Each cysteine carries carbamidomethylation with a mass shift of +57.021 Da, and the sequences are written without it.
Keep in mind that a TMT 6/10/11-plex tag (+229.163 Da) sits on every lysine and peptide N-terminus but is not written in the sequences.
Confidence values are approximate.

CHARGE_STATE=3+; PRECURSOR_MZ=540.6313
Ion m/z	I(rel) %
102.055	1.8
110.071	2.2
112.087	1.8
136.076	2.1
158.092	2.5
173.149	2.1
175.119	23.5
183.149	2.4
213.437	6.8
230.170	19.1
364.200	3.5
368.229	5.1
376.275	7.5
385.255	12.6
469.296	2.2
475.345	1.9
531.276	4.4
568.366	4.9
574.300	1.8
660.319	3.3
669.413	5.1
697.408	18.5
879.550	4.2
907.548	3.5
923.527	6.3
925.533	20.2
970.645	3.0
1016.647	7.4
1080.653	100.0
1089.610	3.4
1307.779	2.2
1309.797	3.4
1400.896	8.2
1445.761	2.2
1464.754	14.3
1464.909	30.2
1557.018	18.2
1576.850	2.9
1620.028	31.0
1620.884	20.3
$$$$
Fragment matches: y1 175.119; y7 1089.610; b2 531.276; b3 660.319; b8 1445.761; y1-NH3 158.092; E immonium 102.055; R-NH3 immonium 112.087; whole tag 230.170
Best candidate: WDETPKTER (highly likely, 90%)
Modifications: only the fixed ones; Theoretical neutral mass: 1618.8721 Da; Error: +0.0 ppm; Explained intensity: 15%; Bond coverage: 3 of 8; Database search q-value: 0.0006; Protein: Splicing factor 3B subunit 1 (SF3B1, O75533); Position in protein: 293-301; Species: Homo sapiens

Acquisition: Origin (species): Homo sapiens. Recorded for this sample: material: esophageal biopsy; multiplexed: Barrett's esophagus, paired adjacent normal and non-Barrett's control biopsies. The proteins had been digested by trypsin. Recorded on Q Exactive HF-X. Where isotope peaks gave a fragment's charge, it was converted to its singly charged m/z.